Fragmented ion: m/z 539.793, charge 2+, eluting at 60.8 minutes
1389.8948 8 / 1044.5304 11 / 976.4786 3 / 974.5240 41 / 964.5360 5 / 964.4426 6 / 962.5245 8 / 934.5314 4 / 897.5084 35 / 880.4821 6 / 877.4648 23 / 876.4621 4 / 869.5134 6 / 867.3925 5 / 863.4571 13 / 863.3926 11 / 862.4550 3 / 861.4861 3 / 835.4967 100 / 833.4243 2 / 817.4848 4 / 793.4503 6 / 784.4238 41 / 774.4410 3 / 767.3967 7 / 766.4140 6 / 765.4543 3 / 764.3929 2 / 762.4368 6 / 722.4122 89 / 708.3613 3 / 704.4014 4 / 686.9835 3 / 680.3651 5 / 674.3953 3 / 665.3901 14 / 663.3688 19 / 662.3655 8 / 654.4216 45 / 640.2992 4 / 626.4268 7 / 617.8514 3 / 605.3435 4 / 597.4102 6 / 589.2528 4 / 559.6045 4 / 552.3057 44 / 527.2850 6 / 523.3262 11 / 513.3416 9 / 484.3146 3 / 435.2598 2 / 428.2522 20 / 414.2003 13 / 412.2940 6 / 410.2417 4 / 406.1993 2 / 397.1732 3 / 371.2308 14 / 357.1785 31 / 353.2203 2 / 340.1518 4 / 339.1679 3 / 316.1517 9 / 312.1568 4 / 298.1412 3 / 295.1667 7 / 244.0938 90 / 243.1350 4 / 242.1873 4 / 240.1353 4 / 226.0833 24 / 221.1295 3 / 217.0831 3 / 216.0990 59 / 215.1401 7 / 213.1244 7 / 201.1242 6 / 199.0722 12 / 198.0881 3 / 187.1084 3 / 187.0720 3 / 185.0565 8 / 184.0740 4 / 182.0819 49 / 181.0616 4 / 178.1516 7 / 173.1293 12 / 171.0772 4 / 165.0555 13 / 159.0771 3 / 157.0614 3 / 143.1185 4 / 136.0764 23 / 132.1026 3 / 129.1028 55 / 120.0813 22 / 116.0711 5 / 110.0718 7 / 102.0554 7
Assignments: 182.0819 is y1 +Y, 295.1667 is y2 +L, 552.3057 is y4 +KE, 665.3901 is y5 +I, 722.4122 is y6 +G, 835.4967 is y7 +L, 964.5360 is y8 +E, 244.0938 is b2 +NE, 357.1785 is b3 +L, 414.2003 is b4 +G, 527.2850 is b5 +I, 784.4238 is b7 +KE, 897.5084 is b8 +L, 406.1993 is y3-H2O, 704.4014 is y6-H2O, 817.4848 is y7-H2O, 226.0833 is b2-H2O, 339.1679 is b3-H2O, 340.1518 is b3-NH3, 397.1732 is b4-NH3, 766.4140 is b7-H2O, 767.3967 is b7-NH3, 880.4821 is b8-NH3, 216.0990 is a2, 869.5134 is a8, 215.1401 is int(EL-CO), 242.1873 is int(IK), 243.1350 is int(EL), 353.2203 is int(IKE-H2O), 371.2308 is int(IKE), 412.2940 is int(LGIK), 428.2522 is int(GIKE), 484.3146 is int(IKEL), 102.0554 is immonium E, 136.0764 is immonium Y
Match: NELGIKELY, probability 99%
PTMs: none
Molecular formula: C49H79N11O16
Intensity explained: 59%
Backbone bonds with an ion: 7 of 8
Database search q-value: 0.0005
Protein's organism: Homo sapiens
Residues the ladder does not order: K6-E7

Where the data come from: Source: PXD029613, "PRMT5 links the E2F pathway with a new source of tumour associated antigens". The sample was sourced from Homo sapiens. Conditions of this sample: strain: HCT116; material: colon cancer cells. Take into account that no protease digestion was applied to these peptides. Mass spectrometer used: Orbitrap Fusion Lumos.